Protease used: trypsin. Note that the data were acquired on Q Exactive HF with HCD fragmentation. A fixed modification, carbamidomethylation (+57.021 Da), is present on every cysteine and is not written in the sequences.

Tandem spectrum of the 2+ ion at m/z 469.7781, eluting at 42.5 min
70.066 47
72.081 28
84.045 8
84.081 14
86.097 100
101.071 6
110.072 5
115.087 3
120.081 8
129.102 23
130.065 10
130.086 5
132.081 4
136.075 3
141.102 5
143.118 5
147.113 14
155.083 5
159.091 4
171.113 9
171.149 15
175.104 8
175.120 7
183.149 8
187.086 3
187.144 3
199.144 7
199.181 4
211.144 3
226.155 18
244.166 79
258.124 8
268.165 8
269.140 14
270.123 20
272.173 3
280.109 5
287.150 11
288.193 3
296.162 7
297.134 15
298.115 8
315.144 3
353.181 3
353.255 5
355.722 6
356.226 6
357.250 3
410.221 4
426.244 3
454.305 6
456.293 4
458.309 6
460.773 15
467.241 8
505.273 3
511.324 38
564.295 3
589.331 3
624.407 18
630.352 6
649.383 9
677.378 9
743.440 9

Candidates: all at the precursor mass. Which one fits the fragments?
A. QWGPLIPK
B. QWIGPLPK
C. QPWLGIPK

B fits best. The number of matched b and y ions is 5 for A, 7 for B and 3 for C.

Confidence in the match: 0.99
Peak labels: 70.066 (imm(P)) | 84.045 (imm(Q-NH3)) | 84.081 (imm(K-NH3)) | 86.097 (imm(L/I)) | 101.071 (a1) | 129.102 (y1-H2O) | 130.086 (y1-NH3) | 143.118 (int IG-CO) | 147.113 (y1) | 155.083 (int GP) | 159.091 (imm(W)) | 171.113 (int IG) | 183.149 (int PL-CO) | 211.144 (int PL) | 226.155 (y2-H2O) | 244.166 (y2) | 268.165 (int IGP) | 287.150 (a2) | 297.134 (b2-H2O) | 298.115 (b2-NH3) | 315.144 (b2) | 357.250 (y3) | 410.221 (b3-H2O) | 454.305 (y4) | 460.773 (prec-H2O^2) | 467.241 (b4-H2O) | 511.324 (y5) | 564.295 (b5-H2O) | 624.407 (y6) | 677.378 (b6-H2O)